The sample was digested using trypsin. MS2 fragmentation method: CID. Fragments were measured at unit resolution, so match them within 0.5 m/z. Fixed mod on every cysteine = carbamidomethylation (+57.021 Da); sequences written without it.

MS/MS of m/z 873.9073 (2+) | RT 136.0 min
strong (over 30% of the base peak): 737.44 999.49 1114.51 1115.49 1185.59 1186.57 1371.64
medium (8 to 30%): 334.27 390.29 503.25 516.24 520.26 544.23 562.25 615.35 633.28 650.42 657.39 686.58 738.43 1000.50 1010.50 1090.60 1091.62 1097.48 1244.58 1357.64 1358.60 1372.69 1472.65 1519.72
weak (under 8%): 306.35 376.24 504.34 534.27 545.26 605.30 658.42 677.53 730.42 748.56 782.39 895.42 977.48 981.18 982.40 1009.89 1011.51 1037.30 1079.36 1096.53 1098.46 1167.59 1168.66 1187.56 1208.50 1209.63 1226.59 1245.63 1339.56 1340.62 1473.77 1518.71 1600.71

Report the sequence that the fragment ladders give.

The precursor has m/z 873.9073 and charge 2+, which gives a neutral mass of 1745.800 Da.

In the y series, reading runs from the C-terminus and begins at water plus a proton (19.018):
y(n) 390.29: +371.27 = a gap of unknown composition
y(n) 503.25: +112.96 = L/I
y(n) 650.42: +147.17 = F
y(n) 737.44: +87.02 = S
y(n) 999.49: +262.05 = a gap that fits D + F, or D + M(+15.99), or M + M, or V + Y (order open)
y(n) 1114.51: +115.02 = D
y(n) 1185.59: +71.08 = A
y(n) 1371.64: +186.05 = W
y(n) 1518.71: +147.07 = F
What remains between the final y ion and the whole peptide (MH+)? 228.10 = a gap that fits D + L/I, or E + V, or M + P, or N + N (order open)

From a start of one proton (1.007), the b ions read from the N-terminal end:
b(n) 376.24: +375.23 = a gap of unknown composition
b(n) 562.25: +186.01 = W
b(n) 633.28: +71.03 = A
b(n) 895.42: +262.14 = a gap that fits D + F, or D + M(+15.99), or M + M, or V + Y (order open)
b(n) 1010.50: +115.08 = D
b(n) 1097.48: +86.98 = S
b(n) 1244.58: +147.10 = F
b(n) 1357.64: +113.06 = L/I
b(n) 1472.65: +115.01 = D
Remaining mass between the last b ion and MH+ - H2O: 256.15 = maybe K/Q + K/Q

Joining the ladders at b 895.42 and y 999.49: 147.10 = F

These steps get as far as <228.10>FWADFDSFLD<256.15>, leaving the gaps open. Each L may be isoleucine.

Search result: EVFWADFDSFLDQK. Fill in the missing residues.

- EV: calculated 228.111, observed 228.10
- QK: calculated 256.154, observed 256.15
Peptide mass: 1745.794 Da (calculated).

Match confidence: 0.99
Assigned peaks:
mz,ion
390.29,y3
503.25,y4
650.42,y5
737.44,y6
999.49,y8
1114.51,y9
1185.59,y10
1371.64,y11
686.58,y11++
1518.71,y12
376.24,b3
562.25,b4
633.28,b5
895.42,b7
1010.50,b8
1097.48,b9
1244.58,b10
1357.64,b11
1472.65,b12
1096.53,y9-H2O
1167.59,y10-H2O
1168.66,y10-NH3
544.23,b4-H2O
615.35,b5-H2O
730.42,b6-H2O
1079.36,b9-H2O
1226.59,b10-H2O
1339.56,b11-H2O
534.27,a4
605.30,a5
504.34,y4 13C
738.43,y6 13C
1000.50,y8 13C
1011.51,b8 13C
1098.46,b9 13C
1115.49,y9 13C
1186.57,y10 13C
1245.63,b10 13C
1358.60,b11 13C
1372.69,y11 13C
1473.77,b12 13C
1519.72,y12 13C